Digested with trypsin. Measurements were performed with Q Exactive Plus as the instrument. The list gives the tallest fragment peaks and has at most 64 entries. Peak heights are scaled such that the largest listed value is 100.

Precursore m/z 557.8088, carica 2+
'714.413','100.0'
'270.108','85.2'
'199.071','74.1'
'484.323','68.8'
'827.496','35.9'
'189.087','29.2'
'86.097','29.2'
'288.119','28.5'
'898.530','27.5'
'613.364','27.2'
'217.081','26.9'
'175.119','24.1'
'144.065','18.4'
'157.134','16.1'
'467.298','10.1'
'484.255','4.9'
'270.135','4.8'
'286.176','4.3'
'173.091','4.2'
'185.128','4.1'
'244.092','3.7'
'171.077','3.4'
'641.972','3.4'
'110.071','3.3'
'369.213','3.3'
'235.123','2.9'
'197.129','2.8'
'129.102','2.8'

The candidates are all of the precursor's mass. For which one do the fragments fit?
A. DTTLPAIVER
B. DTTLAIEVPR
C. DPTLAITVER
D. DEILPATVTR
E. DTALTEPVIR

E, which is DTALTEPVIR. Series b and y, matched ions: 3 for A, 4 for B, 1 for C, 1 for D and 8 for E.

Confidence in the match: secure, 99%
Peaks accounted for: 175.119: y1 +R | 484.323: y4 +PVI | 613.364: y5 +E | 714.413: y6 +T | 827.496: y7 +L | 898.530: y8 +A | 217.081: b2 +DT | 288.119: b3 +A | 467.298: y4-17 | 199.071: b2-18 | 270.108: b3-18 | 189.087: a2 | 157.134: int. AL-28 | 173.091: int. TA | 185.128: int. AL | 197.129: int. PV | 286.176: int. TAL | 86.097: L/I immonium